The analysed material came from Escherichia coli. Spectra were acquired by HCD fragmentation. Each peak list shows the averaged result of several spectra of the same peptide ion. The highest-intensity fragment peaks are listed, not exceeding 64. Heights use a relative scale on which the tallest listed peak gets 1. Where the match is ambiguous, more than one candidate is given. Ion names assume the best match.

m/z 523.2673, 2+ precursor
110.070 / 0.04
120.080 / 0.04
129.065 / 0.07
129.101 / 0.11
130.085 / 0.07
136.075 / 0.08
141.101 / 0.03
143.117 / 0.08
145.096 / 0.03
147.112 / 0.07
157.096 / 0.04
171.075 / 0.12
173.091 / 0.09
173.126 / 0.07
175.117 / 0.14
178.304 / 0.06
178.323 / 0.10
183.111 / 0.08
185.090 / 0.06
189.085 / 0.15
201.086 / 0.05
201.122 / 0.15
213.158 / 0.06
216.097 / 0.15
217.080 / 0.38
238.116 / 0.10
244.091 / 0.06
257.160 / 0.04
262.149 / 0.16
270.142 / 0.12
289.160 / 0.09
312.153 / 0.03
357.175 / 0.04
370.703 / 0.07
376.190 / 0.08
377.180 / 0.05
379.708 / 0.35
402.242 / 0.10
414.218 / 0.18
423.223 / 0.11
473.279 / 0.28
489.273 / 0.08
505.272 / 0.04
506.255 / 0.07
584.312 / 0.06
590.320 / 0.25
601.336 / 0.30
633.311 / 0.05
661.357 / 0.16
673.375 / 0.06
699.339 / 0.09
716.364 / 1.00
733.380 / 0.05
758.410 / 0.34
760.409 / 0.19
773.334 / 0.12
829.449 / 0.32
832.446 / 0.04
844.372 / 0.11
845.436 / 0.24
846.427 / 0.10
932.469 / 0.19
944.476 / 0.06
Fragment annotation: 175.12 is y1+, 189.09 is a2+, 217.08 is b2+, 289.16 is y2+, 312.15 is b3-H2O+, 357.18 is int. IN[Deamidated]Q, 402.24 is y3+, 473.28 is y4+, 584.31 is y5-NH3+, 601.34 is y5+, 699.34 is y6-NH3+, 716.36 is y6+, 829.45 is y7+, 944.48 is y8+
Sequence: TDIN[Deamidated]QALNR - 99%
Modified residues: deamidation on N4 | Chemical formula: C42H72N14O17 | Calculated monoisotopic mass: 1044.5200 Da | Bond coverage: 8 of 8 | From protein: Chaperone protein ClpB (clpB, P63284)